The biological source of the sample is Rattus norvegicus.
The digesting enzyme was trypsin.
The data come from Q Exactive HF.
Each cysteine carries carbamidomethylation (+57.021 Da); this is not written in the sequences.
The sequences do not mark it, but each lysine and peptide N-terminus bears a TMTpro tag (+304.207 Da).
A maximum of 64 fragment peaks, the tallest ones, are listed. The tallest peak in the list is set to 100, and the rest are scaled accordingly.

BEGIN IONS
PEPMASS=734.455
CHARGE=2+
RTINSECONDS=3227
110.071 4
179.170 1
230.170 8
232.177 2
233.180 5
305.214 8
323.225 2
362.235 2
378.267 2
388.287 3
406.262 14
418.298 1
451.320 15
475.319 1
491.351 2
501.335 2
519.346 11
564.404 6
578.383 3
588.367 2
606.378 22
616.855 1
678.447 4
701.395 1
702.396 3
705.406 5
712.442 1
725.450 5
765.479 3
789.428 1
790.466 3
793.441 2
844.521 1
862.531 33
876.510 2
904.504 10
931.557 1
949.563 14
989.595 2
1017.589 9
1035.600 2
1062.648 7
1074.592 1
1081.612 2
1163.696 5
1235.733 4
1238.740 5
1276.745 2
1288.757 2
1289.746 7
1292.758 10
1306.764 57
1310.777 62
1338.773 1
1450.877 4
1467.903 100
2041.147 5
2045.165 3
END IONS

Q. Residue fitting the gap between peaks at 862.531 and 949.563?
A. The separation is 87.032, consistent with serine (S) at residue mass 87.032.

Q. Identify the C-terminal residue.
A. Lysine, symbol K.

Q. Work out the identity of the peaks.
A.
  451.320 y1 +K
  564.404 y2 +L
  678.447 y3 +N
  765.479 y4 +S
  862.531 y5 +P
  949.563 y6 +S
  1062.648 y7 +L
  406.262 b1 +T
  519.346 b2 +L
  606.378 b3 +S
  790.466 b5 +PS
  904.504 b6 +N
  1017.589 b7 +L
  844.521 y5-H2O
  931.557 y6-H2O
  501.335 b2-H2O
  588.367 b3-H2O
  378.267 a1
  491.351 a2
  578.383 a3
  876.510 a6
  989.595 a7
  725.450 p-H2O++
  1467.903 p
  305.214 whole tag

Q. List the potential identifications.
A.
- TLSPSNLK | 0.99